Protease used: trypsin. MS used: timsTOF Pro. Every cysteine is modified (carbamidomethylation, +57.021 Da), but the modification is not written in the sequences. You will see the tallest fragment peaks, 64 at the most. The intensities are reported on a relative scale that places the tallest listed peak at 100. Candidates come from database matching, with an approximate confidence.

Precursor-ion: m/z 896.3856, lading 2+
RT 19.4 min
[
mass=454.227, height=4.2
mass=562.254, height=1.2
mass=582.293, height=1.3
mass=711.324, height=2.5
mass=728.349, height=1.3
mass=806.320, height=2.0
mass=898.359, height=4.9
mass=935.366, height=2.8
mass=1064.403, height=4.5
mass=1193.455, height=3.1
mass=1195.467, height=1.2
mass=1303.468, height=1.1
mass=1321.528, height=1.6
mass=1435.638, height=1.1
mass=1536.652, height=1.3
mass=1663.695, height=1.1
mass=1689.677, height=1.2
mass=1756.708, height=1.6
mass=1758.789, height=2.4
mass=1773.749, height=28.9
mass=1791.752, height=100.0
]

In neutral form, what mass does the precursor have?
Computed: 1790.757 Da. Method: (m/z − 1.00728) × 2.

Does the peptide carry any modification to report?
No, none to report.

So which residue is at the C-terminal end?
K, that is, lysine.

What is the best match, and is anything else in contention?
QQTLQEEEDEDGWGK
ID confidence: 99%

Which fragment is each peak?
y5 = 562.25, y7 +DE = 806.32, y8 +E = 935.37, y9 +E = 1064.40, y10 +E = 1193.46, y11 +Q = 1321.53, y14 +QTL = 1663.70, b6 = 728.35, b4-NH3 = 454.23, b5-NH3 = 582.29, b6-NH3 = 711.32, precursor = 1791.75

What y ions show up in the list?
y5, y7, y8, y9, y10, y11 and y14.

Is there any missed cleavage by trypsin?
No.

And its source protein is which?
Uncharacterized protein (PDIGIT_LOCUS14666, A0A9W4UTD4), residues 935 to 949.